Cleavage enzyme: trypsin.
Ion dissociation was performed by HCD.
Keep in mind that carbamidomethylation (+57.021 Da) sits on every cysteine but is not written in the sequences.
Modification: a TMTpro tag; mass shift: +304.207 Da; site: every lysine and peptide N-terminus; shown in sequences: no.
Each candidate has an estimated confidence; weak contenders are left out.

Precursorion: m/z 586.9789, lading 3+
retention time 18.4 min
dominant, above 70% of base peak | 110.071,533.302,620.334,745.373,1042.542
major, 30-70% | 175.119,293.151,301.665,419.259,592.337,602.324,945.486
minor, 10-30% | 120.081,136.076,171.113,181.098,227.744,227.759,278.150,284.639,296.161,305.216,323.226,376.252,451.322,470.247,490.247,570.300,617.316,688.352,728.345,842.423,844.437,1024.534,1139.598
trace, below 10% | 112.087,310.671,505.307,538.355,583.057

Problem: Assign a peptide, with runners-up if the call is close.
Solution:
#1 NNSPPTVGAFGHTR - firm

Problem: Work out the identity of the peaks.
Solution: 110.07 (H immonium), 112.09 (R-NH3 immonium), 120.08 (F immonium), 175.12 (y1), 278.15 (int. PPT-H2O), 296.16 (int. PPT), 305.22 (tag ion), 419.26 (b1), 470.25 (y4), 505.31 (a2), 533.30 (b2), 570.30 (y11++), 592.34 (a3), 602.32 (b3-H2O), 617.32 (y5), 620.33 (b3), 688.35 (y6), 728.35 (y7-NH3), 745.37 (y7), 844.44 (y8), 945.49 (y9), 1024.53 (y10-H2O), 1042.54 (y10), 1139.60 (y11)

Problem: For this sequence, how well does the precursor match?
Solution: The theoretical m/z is 586.9784, which gives an error of +0.9 ppm.

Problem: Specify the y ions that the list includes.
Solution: y1, y4, y5, y6, y7, y8, y9, y10 and y11.